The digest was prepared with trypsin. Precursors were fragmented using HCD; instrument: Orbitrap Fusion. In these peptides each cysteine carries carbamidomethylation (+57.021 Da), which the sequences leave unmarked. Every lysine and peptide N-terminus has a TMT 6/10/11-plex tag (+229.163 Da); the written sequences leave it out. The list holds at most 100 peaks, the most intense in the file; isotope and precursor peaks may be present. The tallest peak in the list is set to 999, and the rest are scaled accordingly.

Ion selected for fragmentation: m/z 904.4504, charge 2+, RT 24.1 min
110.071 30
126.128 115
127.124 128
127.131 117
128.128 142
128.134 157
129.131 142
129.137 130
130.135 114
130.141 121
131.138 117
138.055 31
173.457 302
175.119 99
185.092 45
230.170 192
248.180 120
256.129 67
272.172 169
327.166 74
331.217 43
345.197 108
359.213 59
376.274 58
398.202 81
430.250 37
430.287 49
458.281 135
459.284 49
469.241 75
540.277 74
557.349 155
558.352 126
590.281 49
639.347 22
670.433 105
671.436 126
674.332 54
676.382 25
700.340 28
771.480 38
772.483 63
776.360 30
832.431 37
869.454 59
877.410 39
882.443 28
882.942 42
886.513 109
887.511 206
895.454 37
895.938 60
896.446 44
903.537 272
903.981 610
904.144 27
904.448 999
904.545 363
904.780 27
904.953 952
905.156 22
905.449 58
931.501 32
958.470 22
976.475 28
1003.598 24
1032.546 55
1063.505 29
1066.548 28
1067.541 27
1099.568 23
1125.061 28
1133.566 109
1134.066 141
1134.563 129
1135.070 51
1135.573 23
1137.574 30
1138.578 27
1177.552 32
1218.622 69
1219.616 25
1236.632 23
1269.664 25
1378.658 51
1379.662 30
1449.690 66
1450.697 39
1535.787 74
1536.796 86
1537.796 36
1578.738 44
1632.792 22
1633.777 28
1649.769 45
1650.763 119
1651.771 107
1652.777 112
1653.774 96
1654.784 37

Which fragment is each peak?
precursor++ 904.45 | precursor++ isotope 904.95 | whole tag 230.17 | reporter ion 128.13 | reporter ion 129.13 | reporter ion 128.13 | reporter ion 129.14 | reporter ion 127.12 | reporter ion 130.14 | reporter ion 131.14 | reporter ion 127.13 | reporter ion 126.13 | reporter ion 130.14 | y1 175.12 | y11 1218.62 | y13 1449.69 | precursor-NH3++ 895.94 | b1 359.21 | precursor++ 2nd isotope 905.45 | y10 1032.55 | y12 1378.66 | b3 590.28 | precursor-NH3++ isotope 896.45 | a1 331.22 | y13 isotope 1450.70 | b5 877.41 | b2 430.25 | precursor-H2O++ 895.45 | y8 832.43 | b8 1177.55 | y9 931.50 | y12 isotope 1379.66 | b4 776.36 | b7 1063.51 | b6 976.48 | b13 1633.78 | y11 isotope 1219.62 | b6-H2O 958.47

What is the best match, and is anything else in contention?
{"EACWTVSNITAGNR": "almost certain"}